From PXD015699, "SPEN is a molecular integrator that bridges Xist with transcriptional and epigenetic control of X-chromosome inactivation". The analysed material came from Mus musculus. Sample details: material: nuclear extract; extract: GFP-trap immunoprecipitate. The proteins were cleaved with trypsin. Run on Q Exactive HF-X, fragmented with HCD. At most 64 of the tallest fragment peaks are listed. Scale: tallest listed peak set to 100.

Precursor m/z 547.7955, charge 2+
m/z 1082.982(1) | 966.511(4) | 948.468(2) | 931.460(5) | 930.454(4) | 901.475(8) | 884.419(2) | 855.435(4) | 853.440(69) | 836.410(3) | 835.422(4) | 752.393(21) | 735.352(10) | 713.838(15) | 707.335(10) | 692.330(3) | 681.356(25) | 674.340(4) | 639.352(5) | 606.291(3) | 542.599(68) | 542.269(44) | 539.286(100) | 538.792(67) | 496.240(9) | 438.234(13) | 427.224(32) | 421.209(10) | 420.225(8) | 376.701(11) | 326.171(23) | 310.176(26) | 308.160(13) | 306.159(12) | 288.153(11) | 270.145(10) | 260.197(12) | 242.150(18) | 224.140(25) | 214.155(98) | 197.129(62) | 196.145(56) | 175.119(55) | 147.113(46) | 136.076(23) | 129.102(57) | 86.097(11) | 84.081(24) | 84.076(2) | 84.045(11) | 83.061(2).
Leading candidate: QITADKQYK
How sure: confident
Runners-up: none found
Molecular formula: C48H79N13O16
Explained intensity: 63%
Organism: Mus musculus
Marked peaks:
m/z 1082.982(1) = ? | 966.511(4) = ? | 948.468(2) = ? | 931.460(5) = b8-NH3 | 930.454(4) = ? | 901.475(8) = ? | 884.419(2) = ? | 855.435(4) = ? | 853.440(69) = y7 | 836.410(3) = y7-NH3 | 835.422(4) = ? | 752.393(21) = y6 | 735.352(10) = ? | 713.838(15) = ? | 707.335(10) = ? | 692.330(3) = ? | 681.356(25) = y5 | 674.340(4) = ? | 639.352(5) = ? | 606.291(3) = ? | 542.599(68) = ? | 542.269(44) = ? | 539.286(100) = precursor-NH3^2+ | 538.792(67) = precursor-H2O^2+ | 496.240(9) = ? | 438.234(13) = y3 | 427.224(32) = y7^2+ | 421.209(10) = y3-NH3 | 420.225(8) = y3-H2O | 376.701(11) = y6^2+ | 326.171(23) = b3-NH3 | 310.176(26) = y2 | 308.160(13) = ? | 306.159(12) = ? | 288.153(11) = ? | 270.145(10) = ? | 260.197(12) = ? | 242.150(18) = b2 | 224.140(25) = b2-H2O | 214.155(98) = a2 | 197.129(62) = ? | 196.145(56) = ? | 175.119(55) = ? | 147.113(46) = y1 | 136.076(23) = imm(Y) | 129.102(57) = y1-H2O | 86.097(11) = imm(L/I) | 84.081(24) = imm(K-NH3) | 84.076(2) = ? | 84.045(11) = imm(Q-NH3) | 83.061(2) = ?.